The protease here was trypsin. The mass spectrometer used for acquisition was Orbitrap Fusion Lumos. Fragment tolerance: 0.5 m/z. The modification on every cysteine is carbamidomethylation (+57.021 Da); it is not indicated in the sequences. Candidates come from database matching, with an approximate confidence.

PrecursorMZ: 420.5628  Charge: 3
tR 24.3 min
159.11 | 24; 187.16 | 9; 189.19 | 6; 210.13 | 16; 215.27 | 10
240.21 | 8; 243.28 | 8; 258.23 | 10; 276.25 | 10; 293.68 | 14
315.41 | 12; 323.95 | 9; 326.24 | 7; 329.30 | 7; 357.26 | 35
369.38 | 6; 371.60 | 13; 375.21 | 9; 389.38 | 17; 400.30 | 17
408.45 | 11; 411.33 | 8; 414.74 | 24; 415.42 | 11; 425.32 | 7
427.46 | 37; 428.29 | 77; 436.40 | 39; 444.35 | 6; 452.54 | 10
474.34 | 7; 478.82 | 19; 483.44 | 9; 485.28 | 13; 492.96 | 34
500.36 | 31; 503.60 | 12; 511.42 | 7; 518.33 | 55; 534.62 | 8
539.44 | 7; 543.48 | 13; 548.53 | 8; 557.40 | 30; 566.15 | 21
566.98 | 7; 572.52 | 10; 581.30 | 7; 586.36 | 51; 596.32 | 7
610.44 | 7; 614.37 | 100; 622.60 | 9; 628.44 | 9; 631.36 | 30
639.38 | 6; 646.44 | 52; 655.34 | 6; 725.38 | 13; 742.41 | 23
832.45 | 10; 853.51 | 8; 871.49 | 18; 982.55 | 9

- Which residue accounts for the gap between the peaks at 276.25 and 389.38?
  For a gap of 113.13, the match is leucine or isoleucine (L/I), with residue mass 113.08.

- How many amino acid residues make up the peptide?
  The peptide has 10 residues.

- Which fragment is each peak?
  276.25 = y2, 389.38 = y3, 518.33 = y4, 646.44 = y5, 323.95 = y5++, 832.45 = y6, 452.54 = y7++, 357.26 = b3, 428.29 = b4, 614.37 = b5, 742.41 = b6, 871.49 = b7, 436.40 = b7++, 492.96 = b8++, 557.40 = b9++, 258.23 = y2-H2O, 500.36 = y4-H2O, 628.44 = y5-H2O, 543.48 = y9-H2O++, 411.33 = b4-NH3, 596.32 = b5-H2O, 853.51 = b7-H2O, 427.46 = b7-H2O++, 548.53 = b9-H2O++, 329.30 = a3, 400.30 = a4, 414.74 = precursor-H2O+++, 159.11 = imm W

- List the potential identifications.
  #1 RAEAWKELEK (0.99)

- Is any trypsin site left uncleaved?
  Uncut after R1 and K6; total 2.

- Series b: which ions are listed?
  b3, b4, b5, b6, b7, b8 and b9.

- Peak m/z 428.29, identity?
  The peak at m/z 428.29 is the ion b4, which here means the first 4 residues (RAEA), charge 1+.